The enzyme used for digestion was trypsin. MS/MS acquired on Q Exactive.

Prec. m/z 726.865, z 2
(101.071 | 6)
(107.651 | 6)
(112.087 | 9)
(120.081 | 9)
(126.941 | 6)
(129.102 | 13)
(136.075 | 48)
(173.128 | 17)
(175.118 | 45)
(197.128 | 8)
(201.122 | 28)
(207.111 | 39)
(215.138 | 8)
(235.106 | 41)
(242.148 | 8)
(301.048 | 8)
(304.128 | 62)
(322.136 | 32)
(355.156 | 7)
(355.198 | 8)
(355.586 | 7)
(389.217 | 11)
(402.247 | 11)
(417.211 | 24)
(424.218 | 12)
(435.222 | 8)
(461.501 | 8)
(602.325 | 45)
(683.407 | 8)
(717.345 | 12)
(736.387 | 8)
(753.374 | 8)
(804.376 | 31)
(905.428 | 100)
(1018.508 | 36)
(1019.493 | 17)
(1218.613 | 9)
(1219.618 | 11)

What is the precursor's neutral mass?
1451.715 Da, obtained as 2 × (m/z − 1.00728).

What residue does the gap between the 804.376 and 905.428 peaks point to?
The gap comes to 101.052. The residue that fits is threonine (T), residue mass 101.048.

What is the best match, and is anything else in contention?
AYSLITSDAEQVR
Estimated probability: 0.99

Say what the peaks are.
175.118 = y1, 402.247 = y3, 602.325 = y5, 717.345 = y6, 804.376 = y7, 905.428 = y8, 1018.508 = y9, 1218.613 = y11, 235.106 = b2, 322.136 = b3, 435.222 = b4, 736.387 = b7, 304.128 = b3-H2O, 417.211 = b4-H2O, 207.111 = a2, 173.128 = int. SL-CO, 197.128 = int. IT-H2O, 201.122 = int. SL, 215.138 = int. IT, 101.071 = immonium Q, 112.087 = immonium R-NH3, 136.075 = immonium Y, 1219.618 = y11 iso1